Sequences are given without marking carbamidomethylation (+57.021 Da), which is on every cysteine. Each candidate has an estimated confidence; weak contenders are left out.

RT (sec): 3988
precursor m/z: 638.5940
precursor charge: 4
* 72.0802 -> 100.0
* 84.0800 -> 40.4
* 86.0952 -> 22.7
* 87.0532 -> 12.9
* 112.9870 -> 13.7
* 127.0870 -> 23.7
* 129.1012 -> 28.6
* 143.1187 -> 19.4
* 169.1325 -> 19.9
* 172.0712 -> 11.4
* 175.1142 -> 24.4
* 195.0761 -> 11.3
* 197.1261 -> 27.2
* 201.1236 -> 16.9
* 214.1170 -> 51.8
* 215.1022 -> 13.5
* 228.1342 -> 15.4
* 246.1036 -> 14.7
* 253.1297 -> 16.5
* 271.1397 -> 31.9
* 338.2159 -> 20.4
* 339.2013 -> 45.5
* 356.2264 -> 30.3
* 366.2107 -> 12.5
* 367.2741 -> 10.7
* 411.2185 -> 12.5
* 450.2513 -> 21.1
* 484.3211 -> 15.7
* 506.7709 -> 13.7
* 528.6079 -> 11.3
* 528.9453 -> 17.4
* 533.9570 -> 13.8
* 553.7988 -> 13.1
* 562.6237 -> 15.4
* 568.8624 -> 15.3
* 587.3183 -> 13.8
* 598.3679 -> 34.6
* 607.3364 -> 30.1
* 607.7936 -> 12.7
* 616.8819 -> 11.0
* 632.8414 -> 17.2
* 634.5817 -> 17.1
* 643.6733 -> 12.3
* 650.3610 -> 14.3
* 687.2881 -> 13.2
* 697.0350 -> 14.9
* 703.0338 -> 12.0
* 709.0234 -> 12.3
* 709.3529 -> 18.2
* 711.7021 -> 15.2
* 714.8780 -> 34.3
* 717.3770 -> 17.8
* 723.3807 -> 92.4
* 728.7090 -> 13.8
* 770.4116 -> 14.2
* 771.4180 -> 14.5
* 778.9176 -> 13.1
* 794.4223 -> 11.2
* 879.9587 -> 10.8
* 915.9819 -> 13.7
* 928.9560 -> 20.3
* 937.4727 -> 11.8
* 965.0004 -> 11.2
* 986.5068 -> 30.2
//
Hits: unidentified
Measured neutral mass: 2550.347 Da

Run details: The biological source of the sample is Haloferax mediterranei ATCC 33500. Experimental condition: strain: R-4 (ATCC 33500); material: membrane fraction (detergent micelles); genotype: wild type; treatment: anaerobic with 50 mM nitrate (denitrifying); time: 6 days anaerobic incubation; medium: 20% salt water with 0.5% yeast extract; extract: Triton X-100 solubilised membrane proteins; method: reversed-phase peptide LC, positive ESI QTOF, Auto MS/MS. Enzyme: trypsin. Fragmentation | CID.